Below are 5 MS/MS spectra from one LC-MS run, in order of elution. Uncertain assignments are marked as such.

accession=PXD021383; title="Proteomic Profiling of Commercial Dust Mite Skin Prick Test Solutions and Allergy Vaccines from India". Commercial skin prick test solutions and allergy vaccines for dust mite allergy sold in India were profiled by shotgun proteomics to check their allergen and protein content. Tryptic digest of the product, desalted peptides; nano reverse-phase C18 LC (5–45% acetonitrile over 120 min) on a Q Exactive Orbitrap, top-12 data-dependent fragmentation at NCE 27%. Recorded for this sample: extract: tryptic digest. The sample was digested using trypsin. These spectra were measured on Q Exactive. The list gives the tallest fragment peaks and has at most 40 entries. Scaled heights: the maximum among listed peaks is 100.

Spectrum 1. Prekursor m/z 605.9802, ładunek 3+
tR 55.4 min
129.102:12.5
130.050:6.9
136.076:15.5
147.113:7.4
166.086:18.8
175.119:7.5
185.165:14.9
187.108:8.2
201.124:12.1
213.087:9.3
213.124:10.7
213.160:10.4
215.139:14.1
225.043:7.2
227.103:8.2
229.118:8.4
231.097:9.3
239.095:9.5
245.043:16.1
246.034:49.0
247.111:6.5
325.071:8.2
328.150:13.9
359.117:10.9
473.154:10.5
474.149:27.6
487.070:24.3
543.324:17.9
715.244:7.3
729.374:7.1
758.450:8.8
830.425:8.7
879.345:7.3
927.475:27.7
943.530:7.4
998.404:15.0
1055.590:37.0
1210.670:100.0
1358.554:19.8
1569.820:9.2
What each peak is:
175.119  y1
543.324  y5
758.450  y7
1055.590  y10
1569.820  y15
247.111  b2
Ranked matches: {"VM[Oxidation]LGETNPAESKPGTIR": "high, 90%"}
Neutral mass: 1814.919 Da

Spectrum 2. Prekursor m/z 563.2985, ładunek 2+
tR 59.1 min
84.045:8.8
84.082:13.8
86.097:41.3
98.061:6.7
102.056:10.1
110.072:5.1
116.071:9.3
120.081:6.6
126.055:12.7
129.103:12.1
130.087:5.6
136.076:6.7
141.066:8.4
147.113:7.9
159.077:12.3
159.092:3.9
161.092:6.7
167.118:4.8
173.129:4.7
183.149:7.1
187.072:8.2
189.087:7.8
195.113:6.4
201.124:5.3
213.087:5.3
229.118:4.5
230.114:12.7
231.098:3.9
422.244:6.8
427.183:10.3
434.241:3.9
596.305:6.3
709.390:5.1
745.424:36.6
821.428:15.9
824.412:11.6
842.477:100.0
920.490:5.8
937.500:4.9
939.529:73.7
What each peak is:
147.113  y1
434.241  y3
745.424  y6
842.477  y7
939.529  y8
187.072  b2
129.103  y1-H2O
130.087  y1-NH3
159.077  a2
167.118  PP-CO internal
195.113  PP internal
84.045  Imm-E-H2O
84.082  Imm-K-NH3
86.097  Imm-L/I
102.056  Imm-E
159.092  Imm-W
Ranked matches: {"GEPPPTITWK": "moderate, 80%"}
Neutral mass: 1124.582 Da

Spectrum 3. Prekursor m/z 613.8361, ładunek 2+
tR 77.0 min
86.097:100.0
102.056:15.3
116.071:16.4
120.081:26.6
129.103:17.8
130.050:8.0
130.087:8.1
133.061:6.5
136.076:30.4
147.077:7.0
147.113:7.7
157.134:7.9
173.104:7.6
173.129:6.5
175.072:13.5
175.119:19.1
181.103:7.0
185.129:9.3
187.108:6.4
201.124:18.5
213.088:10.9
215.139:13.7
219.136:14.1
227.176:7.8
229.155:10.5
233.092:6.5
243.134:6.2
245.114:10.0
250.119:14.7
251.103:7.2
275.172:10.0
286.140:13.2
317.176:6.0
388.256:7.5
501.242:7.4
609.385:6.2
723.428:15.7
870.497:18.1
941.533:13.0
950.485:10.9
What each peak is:
175.119  y1
609.385  y5
723.428  y6
870.497  y7
941.533  y8
286.140  b3
86.097  Imm-L/I
120.081  Imm-F
Ranked matches: {"DGLAFNAILHR": "low, 50%", "DGLAFNAIIHR": "low, 50%"}
The I/L forms fit the peaks equally well.
Neutral mass: 1225.658 Da

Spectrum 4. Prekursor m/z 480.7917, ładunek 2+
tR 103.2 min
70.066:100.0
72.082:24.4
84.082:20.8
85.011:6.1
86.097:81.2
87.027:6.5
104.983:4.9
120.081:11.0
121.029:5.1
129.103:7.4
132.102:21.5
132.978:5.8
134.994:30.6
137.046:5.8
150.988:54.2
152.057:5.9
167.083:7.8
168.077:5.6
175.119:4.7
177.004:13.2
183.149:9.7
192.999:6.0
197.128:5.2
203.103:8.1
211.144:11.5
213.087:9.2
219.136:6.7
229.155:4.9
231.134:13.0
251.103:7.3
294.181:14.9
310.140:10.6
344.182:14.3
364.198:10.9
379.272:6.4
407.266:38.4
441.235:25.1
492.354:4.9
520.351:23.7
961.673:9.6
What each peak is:
294.181  y2
407.266  y3
520.351  y4
441.235  b4
129.103  y1-H2O
310.140  b3-H2O
72.082  Imm-V
84.082  Imm-K-NH3
86.097  Imm-L/I
120.081  Imm-F
Ranked matches: {"[Acetyl]-VADILLFK": "low, 50%"}
Neutral mass: 959.569 Da

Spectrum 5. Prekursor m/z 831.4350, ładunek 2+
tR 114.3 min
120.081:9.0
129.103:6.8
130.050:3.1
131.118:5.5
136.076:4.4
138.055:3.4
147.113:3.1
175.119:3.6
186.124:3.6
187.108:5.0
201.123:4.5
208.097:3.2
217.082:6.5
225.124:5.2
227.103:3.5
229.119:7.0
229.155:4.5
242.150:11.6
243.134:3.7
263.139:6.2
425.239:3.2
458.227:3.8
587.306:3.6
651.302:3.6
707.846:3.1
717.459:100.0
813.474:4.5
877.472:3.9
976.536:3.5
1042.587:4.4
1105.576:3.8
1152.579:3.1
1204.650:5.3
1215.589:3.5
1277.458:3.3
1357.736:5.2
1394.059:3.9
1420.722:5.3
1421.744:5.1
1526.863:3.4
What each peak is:
147.113  y1
651.302  y5
877.472  y7
976.536  y8
1105.576  y9
1204.650  y10
1420.722  y12
242.150  b2
458.227  b4
129.103  y1-H2O
587.306  y5-CH4SO
813.474  y7-CH4SO
225.124  b2-NH3
Ranked matches: {"LQSEVEVLIM[Oxidation]DLEK": "very high, 99%"}
Neutral mass: 1660.855 Da